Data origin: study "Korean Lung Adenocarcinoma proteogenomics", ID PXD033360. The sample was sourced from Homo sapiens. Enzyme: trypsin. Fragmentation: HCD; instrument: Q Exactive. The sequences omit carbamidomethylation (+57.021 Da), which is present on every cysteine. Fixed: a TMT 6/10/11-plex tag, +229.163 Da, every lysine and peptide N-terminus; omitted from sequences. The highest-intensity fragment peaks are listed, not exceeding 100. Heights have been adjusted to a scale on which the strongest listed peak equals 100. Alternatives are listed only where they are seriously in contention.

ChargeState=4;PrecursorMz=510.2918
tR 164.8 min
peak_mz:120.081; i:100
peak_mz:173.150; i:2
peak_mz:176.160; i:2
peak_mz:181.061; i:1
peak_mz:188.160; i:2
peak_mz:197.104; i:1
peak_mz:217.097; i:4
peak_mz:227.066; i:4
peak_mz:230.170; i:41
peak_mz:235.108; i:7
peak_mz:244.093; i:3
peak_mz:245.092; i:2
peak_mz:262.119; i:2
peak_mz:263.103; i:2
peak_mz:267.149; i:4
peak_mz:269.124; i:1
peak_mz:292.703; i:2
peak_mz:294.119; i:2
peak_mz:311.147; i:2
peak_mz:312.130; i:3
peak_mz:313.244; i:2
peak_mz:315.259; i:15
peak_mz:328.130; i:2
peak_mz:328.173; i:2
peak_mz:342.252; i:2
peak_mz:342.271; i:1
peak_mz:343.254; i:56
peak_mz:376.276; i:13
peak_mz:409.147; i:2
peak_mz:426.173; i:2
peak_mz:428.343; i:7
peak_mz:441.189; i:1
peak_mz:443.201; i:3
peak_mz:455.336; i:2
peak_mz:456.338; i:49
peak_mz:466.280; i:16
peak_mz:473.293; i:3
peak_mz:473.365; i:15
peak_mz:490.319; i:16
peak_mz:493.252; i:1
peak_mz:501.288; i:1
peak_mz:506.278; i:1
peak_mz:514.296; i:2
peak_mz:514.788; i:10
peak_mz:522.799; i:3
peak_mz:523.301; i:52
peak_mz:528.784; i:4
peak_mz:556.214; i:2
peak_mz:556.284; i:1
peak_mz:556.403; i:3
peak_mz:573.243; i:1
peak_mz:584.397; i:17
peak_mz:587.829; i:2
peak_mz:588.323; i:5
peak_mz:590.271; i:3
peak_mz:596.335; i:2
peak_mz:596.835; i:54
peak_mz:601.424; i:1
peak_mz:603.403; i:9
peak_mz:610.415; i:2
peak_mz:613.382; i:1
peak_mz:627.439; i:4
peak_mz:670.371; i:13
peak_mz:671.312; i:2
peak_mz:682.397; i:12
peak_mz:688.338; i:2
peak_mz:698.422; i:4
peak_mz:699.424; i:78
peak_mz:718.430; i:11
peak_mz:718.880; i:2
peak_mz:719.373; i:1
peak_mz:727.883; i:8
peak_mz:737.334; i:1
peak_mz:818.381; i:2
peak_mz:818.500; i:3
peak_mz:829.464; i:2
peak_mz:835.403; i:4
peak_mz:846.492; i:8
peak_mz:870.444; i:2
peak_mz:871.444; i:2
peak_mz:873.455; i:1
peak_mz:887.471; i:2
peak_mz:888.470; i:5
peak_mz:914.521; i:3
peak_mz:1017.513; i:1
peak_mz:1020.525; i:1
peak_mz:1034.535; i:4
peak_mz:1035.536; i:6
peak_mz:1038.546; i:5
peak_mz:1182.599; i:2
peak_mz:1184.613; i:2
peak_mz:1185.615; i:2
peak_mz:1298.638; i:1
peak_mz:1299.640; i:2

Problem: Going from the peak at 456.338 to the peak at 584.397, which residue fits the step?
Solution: A gap of 128.059 fits glutamine (Q), residue mass 128.059.

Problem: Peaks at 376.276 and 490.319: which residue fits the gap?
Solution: They sit 114.043 apart, and that matches asparagine (N) (residue mass 114.043).

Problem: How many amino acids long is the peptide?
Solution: 13 residues.

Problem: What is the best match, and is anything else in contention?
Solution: LLQDFFNGRDLNK
How sure: very strong, 99%

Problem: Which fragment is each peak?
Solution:
  120.081 imm(F)
  230.170 intact tag
  235.108 int(DF-CO)
  244.093 int(QD)
  262.119 int(FN)
  263.103 int(DF)
  315.259 a1
  328.173 int(NGR)
  343.254 b1
  376.276 y1
  428.343 a2
  443.201 int(NGRD)
  456.338 b2
  466.280 y6++
  473.293 y2-NH3
  490.319 y2
  514.296 y7-H2O++
  514.788 y7-NH3++
  523.301 y7++
  556.403 a3
  584.397 b3
  587.829 y8-H2O++
  588.323 y8-NH3++
  596.835 y8++
  603.403 y3
  670.371 y9++
  682.397 b4-NH3
  699.424 b4
  718.430 y4
  718.880 y10-H2O++
  719.373 y10-NH3++
  727.883 y10++
  818.500 a5
  829.464 b5-NH3
  846.492 b5
  914.521 y6-NH3

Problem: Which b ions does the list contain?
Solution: b1, b2, b3, b4 and b5.